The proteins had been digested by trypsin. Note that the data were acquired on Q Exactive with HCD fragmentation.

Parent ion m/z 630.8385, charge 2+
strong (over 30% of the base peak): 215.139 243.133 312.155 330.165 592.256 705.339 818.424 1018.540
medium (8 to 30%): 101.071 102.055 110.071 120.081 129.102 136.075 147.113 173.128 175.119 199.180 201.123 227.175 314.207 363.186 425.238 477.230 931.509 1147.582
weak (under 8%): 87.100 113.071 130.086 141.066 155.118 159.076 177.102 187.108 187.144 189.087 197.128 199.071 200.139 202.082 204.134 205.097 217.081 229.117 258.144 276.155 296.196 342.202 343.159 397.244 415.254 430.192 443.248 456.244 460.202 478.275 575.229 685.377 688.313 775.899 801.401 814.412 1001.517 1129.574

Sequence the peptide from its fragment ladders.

Given a precursor m/z of 630.8385 and a charge of 2+, the neutral mass equals 1259.662 Da.

From a start of water plus a proton (19.018), the y ions read from the C-terminal end:
y1 147.113: +128.095 = K
y2 276.155: +129.042 = E
y3 363.186: +87.031 = S
y4 477.230: +114.044 = N
y5 592.256: +115.026 = D
y6 705.339: +113.083 = L/I
y7 818.424: +113.085 = L/I
y8 931.509: +113.085 = L/I
y9 1018.540: +87.031 = S
y10 1147.582: +129.042 = E
Last y ion to MH+: 113.09 = L/I

We read the b series from the N-terminus, starting from a proton (1.007):
b2 243.133: +242.126 = a gap, perhaps E + L/I, or K + N
b3 330.165: +87.032 = S
b4 443.248: +113.083 = L/I

The spectrum is assigned to IESIILDNSEK, calculated mass 1259.661 Da. The mass differences alone cannot distinguish L from I.

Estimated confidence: 99%
Peak identities: imm. E = 102.055, y1-H2O = 129.102, y1-NH3 = 130.086, y1 = 147.113, internal-SI-CO = 173.128, internal-ES-CO = 189.087, internal-ES-H2O = 199.071, internal-II-CO = 199.180, internal-SI = 201.123, internal-NS = 202.082, a2 = 215.139, internal-ES = 217.081, internal-II = 227.175, internal-LD = 229.117, b2 = 243.133, y2-H2O = 258.144, y2 = 276.155, internal-SII-H2O = 296.196, b3-H2O = 312.155, internal-SII = 314.207, b3 = 330.165, internal-ILD = 342.202, internal-LDN = 343.159, y3 = 363.186, a4 = 415.254, b4-H2O = 425.238, internal-LDNS = 430.192, b4 = 443.248, internal-ILDN = 456.244, y4-NH3 = 460.202, y4 = 477.230, y5-NH3 = 575.229, y5 = 592.256, y6-NH3 = 688.313, y6 = 705.339, y7-NH3 = 801.401, y7 = 818.424, y8 = 931.509, y9-NH3 = 1001.517, y9 = 1018.540, y10-H2O = 1129.574, y10 = 1147.582